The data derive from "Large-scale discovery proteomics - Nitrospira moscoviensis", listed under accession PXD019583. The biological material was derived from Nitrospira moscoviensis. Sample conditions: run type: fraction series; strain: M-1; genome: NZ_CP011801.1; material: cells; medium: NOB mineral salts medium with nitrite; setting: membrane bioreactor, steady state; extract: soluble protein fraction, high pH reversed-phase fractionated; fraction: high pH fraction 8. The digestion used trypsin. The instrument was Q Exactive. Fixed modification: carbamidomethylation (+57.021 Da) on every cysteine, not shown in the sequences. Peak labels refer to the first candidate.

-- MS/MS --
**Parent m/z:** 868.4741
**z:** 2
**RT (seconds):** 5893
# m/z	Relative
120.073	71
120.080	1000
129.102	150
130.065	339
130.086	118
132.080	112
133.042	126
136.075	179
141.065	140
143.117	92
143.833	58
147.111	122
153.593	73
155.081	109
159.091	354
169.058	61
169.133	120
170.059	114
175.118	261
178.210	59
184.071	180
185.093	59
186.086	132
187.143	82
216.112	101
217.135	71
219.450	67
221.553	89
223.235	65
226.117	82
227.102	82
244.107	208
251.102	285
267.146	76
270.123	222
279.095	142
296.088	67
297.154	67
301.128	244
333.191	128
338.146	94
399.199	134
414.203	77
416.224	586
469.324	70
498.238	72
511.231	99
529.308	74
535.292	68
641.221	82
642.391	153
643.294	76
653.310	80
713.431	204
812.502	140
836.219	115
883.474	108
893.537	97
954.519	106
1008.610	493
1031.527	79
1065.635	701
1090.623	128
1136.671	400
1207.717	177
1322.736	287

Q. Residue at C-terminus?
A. It is arginine (R).

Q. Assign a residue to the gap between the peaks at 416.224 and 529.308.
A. It works out to 113.084, which fits leucine or isoleucine (L/I) (residue mass 113.084).

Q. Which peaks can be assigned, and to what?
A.
m/z 155.08: int(GP)
m/z 159.09: W immonium
m/z 175.12: y1+
m/z 216.11: a2+
m/z 226.12: int(AGP)
m/z 244.11: b2+
m/z 297.15: int(AAGP)
m/z 301.13: b3+
m/z 399.20: y4-NH3+
m/z 416.22: y4+
m/z 511.23: b5-H2O+
m/z 529.31: y5+
m/z 642.39: y6+
m/z 653.31: b7-H2O+
m/z 713.43: y7+
m/z 812.50: y8+
m/z 1008.61: y10+
m/z 1065.64: y11+
m/z 1136.67: y12+
m/z 1207.72: y13+
m/z 1322.74: y14+

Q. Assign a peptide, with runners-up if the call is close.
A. GWGLDAAGPVVALLPGSR
Confidence: 99%

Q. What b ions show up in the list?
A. b2 and b3.